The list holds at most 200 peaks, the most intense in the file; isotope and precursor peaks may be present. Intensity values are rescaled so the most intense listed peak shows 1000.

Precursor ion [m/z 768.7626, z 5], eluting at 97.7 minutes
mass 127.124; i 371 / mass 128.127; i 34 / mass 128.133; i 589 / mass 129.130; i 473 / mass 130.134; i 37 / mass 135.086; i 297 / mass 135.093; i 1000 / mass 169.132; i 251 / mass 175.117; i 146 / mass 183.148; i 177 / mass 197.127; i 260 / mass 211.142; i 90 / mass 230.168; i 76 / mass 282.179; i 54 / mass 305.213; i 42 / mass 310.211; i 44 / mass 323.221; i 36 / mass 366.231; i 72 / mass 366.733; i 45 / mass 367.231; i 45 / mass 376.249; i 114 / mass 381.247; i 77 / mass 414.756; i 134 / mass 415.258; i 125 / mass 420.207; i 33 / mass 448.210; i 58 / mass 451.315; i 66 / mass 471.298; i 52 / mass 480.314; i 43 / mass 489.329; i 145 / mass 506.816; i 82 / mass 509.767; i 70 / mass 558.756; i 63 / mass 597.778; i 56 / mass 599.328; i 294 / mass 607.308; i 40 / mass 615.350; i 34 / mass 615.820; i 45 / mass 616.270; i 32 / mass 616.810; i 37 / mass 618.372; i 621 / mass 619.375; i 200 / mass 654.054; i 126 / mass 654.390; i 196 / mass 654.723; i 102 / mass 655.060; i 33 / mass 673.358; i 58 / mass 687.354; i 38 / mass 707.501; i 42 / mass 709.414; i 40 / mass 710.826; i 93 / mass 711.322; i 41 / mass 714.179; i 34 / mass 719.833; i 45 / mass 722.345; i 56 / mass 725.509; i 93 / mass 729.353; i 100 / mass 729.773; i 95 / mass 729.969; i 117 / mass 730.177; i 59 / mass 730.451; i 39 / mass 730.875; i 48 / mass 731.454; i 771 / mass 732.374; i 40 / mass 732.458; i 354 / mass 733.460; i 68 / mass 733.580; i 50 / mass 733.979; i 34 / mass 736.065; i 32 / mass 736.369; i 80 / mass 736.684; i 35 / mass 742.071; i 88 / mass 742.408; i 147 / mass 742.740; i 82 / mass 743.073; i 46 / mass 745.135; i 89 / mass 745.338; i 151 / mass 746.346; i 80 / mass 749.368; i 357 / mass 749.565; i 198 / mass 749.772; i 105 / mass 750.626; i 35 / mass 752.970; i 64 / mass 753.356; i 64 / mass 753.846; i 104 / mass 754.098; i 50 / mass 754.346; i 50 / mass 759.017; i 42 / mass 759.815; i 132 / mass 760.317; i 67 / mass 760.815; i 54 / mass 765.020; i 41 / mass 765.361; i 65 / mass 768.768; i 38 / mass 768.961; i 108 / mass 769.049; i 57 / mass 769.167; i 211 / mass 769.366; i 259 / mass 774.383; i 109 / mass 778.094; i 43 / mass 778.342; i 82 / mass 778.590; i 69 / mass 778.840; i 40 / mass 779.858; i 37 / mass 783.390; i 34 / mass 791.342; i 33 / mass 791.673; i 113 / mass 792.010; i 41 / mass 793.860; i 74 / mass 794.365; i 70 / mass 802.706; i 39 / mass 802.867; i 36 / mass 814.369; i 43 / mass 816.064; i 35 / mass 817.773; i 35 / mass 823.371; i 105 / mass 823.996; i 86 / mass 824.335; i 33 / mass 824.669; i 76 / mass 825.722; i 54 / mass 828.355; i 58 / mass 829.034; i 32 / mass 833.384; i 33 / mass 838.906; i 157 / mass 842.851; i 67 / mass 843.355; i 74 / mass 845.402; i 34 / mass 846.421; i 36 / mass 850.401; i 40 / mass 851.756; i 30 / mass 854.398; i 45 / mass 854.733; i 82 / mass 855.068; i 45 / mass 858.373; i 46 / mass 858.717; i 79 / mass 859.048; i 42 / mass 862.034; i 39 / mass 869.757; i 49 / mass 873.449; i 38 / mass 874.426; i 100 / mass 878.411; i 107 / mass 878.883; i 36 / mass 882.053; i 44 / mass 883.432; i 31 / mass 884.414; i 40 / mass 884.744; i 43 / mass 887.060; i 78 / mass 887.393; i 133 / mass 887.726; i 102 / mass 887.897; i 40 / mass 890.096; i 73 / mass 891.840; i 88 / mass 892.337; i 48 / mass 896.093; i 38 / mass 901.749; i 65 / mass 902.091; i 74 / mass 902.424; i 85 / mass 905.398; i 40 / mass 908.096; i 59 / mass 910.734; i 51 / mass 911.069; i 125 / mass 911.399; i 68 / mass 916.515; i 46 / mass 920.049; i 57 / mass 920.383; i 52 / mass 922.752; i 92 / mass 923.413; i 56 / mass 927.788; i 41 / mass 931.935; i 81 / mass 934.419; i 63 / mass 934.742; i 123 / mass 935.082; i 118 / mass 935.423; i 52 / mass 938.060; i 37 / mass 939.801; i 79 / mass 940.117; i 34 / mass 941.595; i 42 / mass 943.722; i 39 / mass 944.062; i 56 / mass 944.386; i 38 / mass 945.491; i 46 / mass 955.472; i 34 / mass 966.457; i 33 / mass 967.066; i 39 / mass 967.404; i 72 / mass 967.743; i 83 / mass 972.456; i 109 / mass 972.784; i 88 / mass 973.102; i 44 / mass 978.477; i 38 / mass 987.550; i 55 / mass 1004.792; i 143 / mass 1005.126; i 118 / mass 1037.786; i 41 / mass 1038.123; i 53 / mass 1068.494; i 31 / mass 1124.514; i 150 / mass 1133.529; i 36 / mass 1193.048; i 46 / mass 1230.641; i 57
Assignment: (+304.21)-ALELPLAASSIPRPRT(+79.97)PS(+79.97)PESHRS(+79.97)PAEGSER
Confidence: weak, 50%
Alternatives: (+304.21)-ALELPLAAS(+79.97)SIPRPRTPS(+79.97)PESHRS(+79.97)PAEGSER, very weak, 20%; (+304.21)-ALELPLAASS(+79.97)IPRPRTPS(+79.97)PESHRS(+79.97)PAEGSER, very weak, 15%; anything else, very weak, 15%
Precursor neutral mass: 3838.777 Da
What each peak is under the best match: 175.117: y1 | 448.210: y4 | 745.338: y7 | 759.815: y13^2 | 891.840: y15^2 | 823.996: y20^3 | 967.066: y25^3 | 376.249: b1 | 489.329: b2 | 618.372: b3 | 731.454: b4 | 941.595: b6 | 814.369: y8-H3PO4 | 597.778: y11-H3PO4^2 | 710.826: y13-H3PO4^2 | 842.851: y15-H3PO4^2 | 765.361: p-NH3^5 | 768.768: p^5 | 282.179: internal PLA | 305.213: intact tag | 127.124: tag reporter | 128.127: tag reporter | 128.133: tag reporter | 129.130: tag reporter | 130.134: tag reporter | 619.375: b3 13C | 711.322: y13-H3PO4^2 13C | 732.458: b4 13C | 733.460: b4 13C2 | 746.346: y7 13C | 760.317: y13^2 13C | 760.815: y13^2 13C2 | 824.335: y20^3 13C | 824.669: y20^3 13C2 | 843.355: y15-H3PO4^2 13C | 892.337: y15^2 13C | 967.404: y25^3 13C | 967.743: y25^3 13C2

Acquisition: The study covers Homo sapiens and Bos taurus. The enzyme used for digestion was trypsin. Precursors were fragmented using HCD; instrument: Orbitrap Ascend.